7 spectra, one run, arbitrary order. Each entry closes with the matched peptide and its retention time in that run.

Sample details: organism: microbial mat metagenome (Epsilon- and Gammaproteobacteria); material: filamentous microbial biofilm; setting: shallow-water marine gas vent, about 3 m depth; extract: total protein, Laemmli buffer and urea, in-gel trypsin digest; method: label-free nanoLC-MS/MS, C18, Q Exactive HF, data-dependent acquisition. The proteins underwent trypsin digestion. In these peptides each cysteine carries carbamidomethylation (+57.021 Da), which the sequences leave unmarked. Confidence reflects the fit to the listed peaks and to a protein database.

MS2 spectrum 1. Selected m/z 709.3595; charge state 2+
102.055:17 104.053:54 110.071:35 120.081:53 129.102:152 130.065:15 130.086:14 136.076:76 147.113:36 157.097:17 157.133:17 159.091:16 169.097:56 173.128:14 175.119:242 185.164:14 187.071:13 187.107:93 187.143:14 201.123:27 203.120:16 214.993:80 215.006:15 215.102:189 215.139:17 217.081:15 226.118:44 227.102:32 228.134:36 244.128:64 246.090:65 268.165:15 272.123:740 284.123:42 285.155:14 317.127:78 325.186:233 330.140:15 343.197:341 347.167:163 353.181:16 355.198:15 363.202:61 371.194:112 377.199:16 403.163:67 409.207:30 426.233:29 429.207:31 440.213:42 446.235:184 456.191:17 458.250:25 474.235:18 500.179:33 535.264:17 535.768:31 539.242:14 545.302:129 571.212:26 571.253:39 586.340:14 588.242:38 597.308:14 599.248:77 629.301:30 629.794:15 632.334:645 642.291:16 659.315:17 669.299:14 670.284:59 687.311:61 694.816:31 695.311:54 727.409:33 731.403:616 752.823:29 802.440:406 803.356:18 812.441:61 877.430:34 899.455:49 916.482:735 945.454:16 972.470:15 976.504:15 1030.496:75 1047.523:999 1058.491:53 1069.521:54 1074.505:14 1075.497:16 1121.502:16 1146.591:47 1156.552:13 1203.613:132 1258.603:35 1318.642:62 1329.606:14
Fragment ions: {"175.12": "y1", "347.17": "y3", "446.24": "y4", "545.30": "y5", "632.33": "y6", "731.40": "y7", "802.44": "y8", "916.48": "y9", "1047.52": "y10", "1146.59": "y11", "1203.61": "y12", "1318.64": "y13", "215.10": "b2", "272.12": "b3", "371.19": "b4", "687.31": "b7", "972.47": "b10", "330.14": "y3-17", "429.21": "y4-17", "899.46": "y9-17", "1030.50": "y10-17", "353.18": "b4-18", "599.25": "b6-17", "669.30": "b7-18", "670.28": "b7-17", "187.11": "a2", "244.13": "a3", "343.20": "a4", "659.32": "a7", "129.10": "internal GV-28", "157.10": "internal GV", "246.09": "internal MN", "285.16": "internal NAV", "317.13": "internal MNA", "403.16": "internal DGVM", "104.05": "Imm-M"}
Peptide: VDGVMNAVSVVGDR (high, 99%)
tR = 105.6 min

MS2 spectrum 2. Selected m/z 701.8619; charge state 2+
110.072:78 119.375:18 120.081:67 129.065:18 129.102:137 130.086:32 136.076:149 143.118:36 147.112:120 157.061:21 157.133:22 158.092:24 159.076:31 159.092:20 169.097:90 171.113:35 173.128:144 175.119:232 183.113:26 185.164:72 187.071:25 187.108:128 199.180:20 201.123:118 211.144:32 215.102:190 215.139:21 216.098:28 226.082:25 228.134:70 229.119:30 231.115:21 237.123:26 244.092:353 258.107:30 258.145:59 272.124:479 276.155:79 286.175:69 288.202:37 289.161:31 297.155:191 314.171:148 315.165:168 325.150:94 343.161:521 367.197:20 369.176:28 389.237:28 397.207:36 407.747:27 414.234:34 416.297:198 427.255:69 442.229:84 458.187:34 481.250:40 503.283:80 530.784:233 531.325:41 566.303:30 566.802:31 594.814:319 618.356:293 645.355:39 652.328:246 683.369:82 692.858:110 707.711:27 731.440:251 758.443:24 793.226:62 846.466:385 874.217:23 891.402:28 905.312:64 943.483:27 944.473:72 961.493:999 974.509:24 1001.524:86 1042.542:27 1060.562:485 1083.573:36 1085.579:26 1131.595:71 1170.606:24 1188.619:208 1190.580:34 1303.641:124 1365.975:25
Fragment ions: {"175.12": "y1", "288.20": "y2", "416.30": "y3", "531.33": "y4", "618.36": "y5", "731.44": "y6", "846.47": "y7", "961.49": "y8", "481.25": "y8^2", "1060.56": "y9", "530.78": "y9^2", "1131.60": "y10", "566.30": "y10^2", "1188.62": "y11", "594.81": "y11^2", "1303.64": "y12", "652.33": "y12^2", "215.10": "b2", "272.12": "b3", "343.16": "b4", "442.23": "b5", "158.09": "y1-17", "943.48": "y8-18", "944.47": "y8-17", "1042.54": "y9-18", "1170.61": "y11-18", "325.15": "b4-18", "187.11": "a2", "315.17": "a4", "414.23": "a5", "692.86": "parent-18^2", "129.07": "internal GA", "143.12": "internal AV-28", "171.11": "internal AV", "173.13": "internal IS-28", "183.11": "internal IS-18", "201.12": "internal IS", "228.13": "internal GAV", "229.12": "internal DI", "244.09": "internal DGA", "566.80": "y10^2 isotope"}
Peptide: VDGAVDDISDKLR (high, 99%)
tR = 76.4 min

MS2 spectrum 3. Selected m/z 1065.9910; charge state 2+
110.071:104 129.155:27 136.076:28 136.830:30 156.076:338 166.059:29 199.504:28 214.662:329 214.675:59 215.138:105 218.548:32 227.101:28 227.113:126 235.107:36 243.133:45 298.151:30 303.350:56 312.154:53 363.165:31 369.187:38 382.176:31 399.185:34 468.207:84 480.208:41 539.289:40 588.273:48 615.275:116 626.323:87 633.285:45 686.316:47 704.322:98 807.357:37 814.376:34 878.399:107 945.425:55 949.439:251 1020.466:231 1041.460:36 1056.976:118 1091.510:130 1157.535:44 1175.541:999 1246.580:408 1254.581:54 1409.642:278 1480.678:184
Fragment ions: {"156.08": "y1", "227.11": "y2", "298.15": "y3", "369.19": "y4", "539.29": "y6", "626.32": "y7", "949.44": "y10", "1175.54": "y12", "588.27": "y12^2", "1246.58": "y13", "1409.64": "y14", "1480.68": "y15", "814.38": "y16^2", "243.13": "b2", "1157.54": "y12-18", "312.15": "b3-18", "399.19": "b4-18", "633.29": "b6-18", "704.32": "b7-18", "215.14": "a2", "1056.98": "parent-18^2", "227.10": "internal PE", "235.11": "internal SF", "382.18": "internal FAY", "110.07": "Imm-H", "136.08": "Imm-Y"}
Peptide: EISSSFAYAPEGHESGLAAAH (high, 99%)
tR = 91.5 min

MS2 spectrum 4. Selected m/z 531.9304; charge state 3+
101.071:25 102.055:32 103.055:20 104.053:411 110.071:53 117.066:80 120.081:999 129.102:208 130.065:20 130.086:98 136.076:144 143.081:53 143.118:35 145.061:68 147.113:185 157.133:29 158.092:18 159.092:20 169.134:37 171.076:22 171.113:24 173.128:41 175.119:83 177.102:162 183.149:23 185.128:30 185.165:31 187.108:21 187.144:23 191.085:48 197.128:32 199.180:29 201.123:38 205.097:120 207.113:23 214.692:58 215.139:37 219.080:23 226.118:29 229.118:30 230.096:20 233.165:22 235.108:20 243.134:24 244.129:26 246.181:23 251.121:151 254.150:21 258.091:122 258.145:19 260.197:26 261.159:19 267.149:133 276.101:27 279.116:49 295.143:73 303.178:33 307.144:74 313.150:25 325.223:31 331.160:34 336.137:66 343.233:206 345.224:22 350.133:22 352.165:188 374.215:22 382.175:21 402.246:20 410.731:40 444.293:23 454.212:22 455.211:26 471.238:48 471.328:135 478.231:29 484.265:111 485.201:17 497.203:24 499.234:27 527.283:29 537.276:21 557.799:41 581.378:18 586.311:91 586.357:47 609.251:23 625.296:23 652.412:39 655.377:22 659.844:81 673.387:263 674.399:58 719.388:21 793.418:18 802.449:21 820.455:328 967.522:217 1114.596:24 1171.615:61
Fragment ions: {"147.11": "y1", "246.18": "y2", "343.23": "y3", "471.33": "y4", "586.36": "y5", "673.39": "y6", "820.46": "y7", "410.73": "y7^2", "967.52": "y8", "484.27": "y8^2", "1114.60": "y9", "557.80": "y9^2", "1171.62": "y10", "586.31": "y10^2", "659.84": "y11^2", "145.06": "b2", "276.10": "b3", "129.10": "y1-18", "130.09": "y1-17", "325.22": "y3-18", "655.38": "y6-18", "802.45": "y7-18", "258.09": "b3-18", "609.25": "b6-18", "117.07": "a2", "169.13": "internal PV-28", "177.10": "internal FG-28", "191.09": "internal SM-28", "197.13": "internal PV", "205.10": "internal FG", "207.11": "internal FS-28", "219.08": "internal SM", "235.11": "internal FS", "244.13": "internal DK", "251.12": "internal MF-28", "267.15": "internal FF-28", "279.12": "internal MF", "295.14": "internal FF", "313.15": "internal SDK-18", "331.16": "internal SDK", "336.14": "internal MFG", "350.13": "internal FSD", "352.17": "internal FGF", "382.18": "internal FFS", "478.23": "internal FSDK", "497.20": "internal FFSD", "499.23": "internal FGFF", "104.05": "Imm-M", "120.08": "Imm-F"}
Peptide: GSMFGFFFSDKPVK (high, 99%)
tR = 140.1 min

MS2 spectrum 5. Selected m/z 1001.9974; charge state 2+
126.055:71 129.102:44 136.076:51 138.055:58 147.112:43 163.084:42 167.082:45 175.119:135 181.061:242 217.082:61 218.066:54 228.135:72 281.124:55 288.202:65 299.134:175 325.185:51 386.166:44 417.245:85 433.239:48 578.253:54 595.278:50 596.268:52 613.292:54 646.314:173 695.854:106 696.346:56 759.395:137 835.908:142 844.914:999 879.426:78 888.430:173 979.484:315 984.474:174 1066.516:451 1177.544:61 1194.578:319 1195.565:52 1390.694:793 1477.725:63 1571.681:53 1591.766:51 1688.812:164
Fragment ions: {"175.12": "y1", "288.20": "y2", "417.25": "y3", "646.31": "y5", "759.40": "y6", "979.48": "y8", "1066.52": "y9", "1194.58": "y10", "1390.69": "y12", "695.85": "y12^2", "1477.73": "y13", "1591.77": "y15", "1688.81": "y16", "844.91": "y16^2", "888.43": "y17^2", "228.14": "b2", "613.29": "b7", "1177.54": "y10-17", "835.91": "y16-18^2", "879.43": "y17-18^2", "595.28": "b7-18", "596.27": "b7-17", "281.12": "internal NSP-18", "299.13": "internal NSP", "325.19": "internal PVQ", "136.08": "Imm-Y"}
Peptide: INSPGGSPVQSGYINDEIR (high, 99%)
tR = 95.2 min

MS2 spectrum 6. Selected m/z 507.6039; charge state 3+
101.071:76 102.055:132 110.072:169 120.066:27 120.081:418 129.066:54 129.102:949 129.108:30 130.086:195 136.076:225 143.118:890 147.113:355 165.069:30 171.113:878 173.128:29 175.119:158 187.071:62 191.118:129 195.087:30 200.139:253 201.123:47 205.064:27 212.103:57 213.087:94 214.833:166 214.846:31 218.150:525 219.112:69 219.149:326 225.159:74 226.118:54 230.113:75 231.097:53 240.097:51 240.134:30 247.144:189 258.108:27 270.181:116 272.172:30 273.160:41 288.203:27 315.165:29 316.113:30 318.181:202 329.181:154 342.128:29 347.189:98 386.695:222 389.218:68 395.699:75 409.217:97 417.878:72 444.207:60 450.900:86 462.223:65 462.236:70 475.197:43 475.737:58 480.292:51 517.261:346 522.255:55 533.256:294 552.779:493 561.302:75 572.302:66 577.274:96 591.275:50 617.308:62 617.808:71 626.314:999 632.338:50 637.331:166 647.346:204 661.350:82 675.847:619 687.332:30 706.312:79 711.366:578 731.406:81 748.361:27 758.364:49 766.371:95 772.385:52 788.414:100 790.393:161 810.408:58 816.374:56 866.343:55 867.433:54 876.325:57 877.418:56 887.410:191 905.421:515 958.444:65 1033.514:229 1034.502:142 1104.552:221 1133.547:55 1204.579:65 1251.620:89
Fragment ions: {"147.11": "y1", "218.15": "y2", "347.19": "y3", "462.22": "y4", "533.26": "y5", "661.35": "y6", "790.39": "y7", "395.70": "y7^2", "905.42": "y8", "1033.51": "y9", "517.26": "y9^2", "1104.55": "y10", "552.78": "y10^2", "1251.62": "y11", "626.31": "y11^2", "417.88": "y11^3", "675.85": "y12^2", "450.90": "y12^3", "711.37": "y13^2", "171.11": "b2", "270.18": "b3", "731.41": "b7", "129.10": "y1-18", "130.09": "y1-17", "200.14": "y2-18", "201.12": "y2-17", "329.18": "y3-18", "444.21": "y4-18", "772.39": "y7-18", "386.70": "y7-18^2", "887.41": "y8-18", "617.31": "y11-18^2", "143.12": "a2", "187.07": "internal AD", "191.12": "internal FA-28", "219.11": "internal FA", "219.15": "internal VF-28", "247.14": "internal VF", "315.17": "internal AKD", "316.11": "internal ADE", "318.18": "internal AVF", "389.22": "internal AVFA", "462.24": "internal FAKD", "102.06": "Imm-E", "120.08": "Imm-F", "617.81": "y11-18^2 isotope"}
Peptide: VAVFAKDEKADEAK (high, 99%)
tR = 41.9 min

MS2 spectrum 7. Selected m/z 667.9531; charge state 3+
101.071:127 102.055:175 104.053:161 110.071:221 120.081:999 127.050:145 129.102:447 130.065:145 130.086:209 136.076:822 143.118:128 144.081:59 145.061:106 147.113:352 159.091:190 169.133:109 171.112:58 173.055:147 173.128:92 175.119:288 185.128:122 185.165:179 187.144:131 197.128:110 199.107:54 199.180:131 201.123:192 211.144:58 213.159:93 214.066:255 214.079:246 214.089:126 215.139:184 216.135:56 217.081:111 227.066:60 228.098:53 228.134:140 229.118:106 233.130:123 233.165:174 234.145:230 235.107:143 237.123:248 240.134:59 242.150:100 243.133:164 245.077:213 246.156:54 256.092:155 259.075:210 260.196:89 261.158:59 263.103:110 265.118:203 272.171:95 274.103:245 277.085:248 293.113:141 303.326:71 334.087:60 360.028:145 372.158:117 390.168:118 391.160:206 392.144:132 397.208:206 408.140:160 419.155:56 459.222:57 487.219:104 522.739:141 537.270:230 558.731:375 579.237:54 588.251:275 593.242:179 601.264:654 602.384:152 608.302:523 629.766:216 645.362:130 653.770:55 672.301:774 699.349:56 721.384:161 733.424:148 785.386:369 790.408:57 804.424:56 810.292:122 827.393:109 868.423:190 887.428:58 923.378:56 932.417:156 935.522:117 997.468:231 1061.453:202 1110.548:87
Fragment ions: {"147.11": "y1", "234.15": "y2", "397.21": "y3", "199.11": "y3^2", "672.30": "y6", "785.39": "y7", "932.42": "y8", "1061.45": "y9", "173.06": "b2", "274.10": "b3", "129.10": "y1-18", "130.09": "y1-17", "216.14": "y2-18", "868.42": "y8-64", "997.47": "y9-64", "1110.55": "y10-64", "256.09": "b3-18", "419.16": "b4-18", "810.29": "b7-18", "923.38": "b8-18", "145.06": "a2", "372.16": "internal IEM[Oxidation]-18", "390.17": "internal IEM[Oxidation]", "392.14": "internal EDF", "408.14": "internal YED", "102.06": "Imm-E", "104.05": "Imm-M", "120.08": "Imm-F", "136.08": "Imm-Y"}
Peptide: GDTYEDFIEM[Oxidation]ISGMYSK (high, 99%)
tR = 151.3 min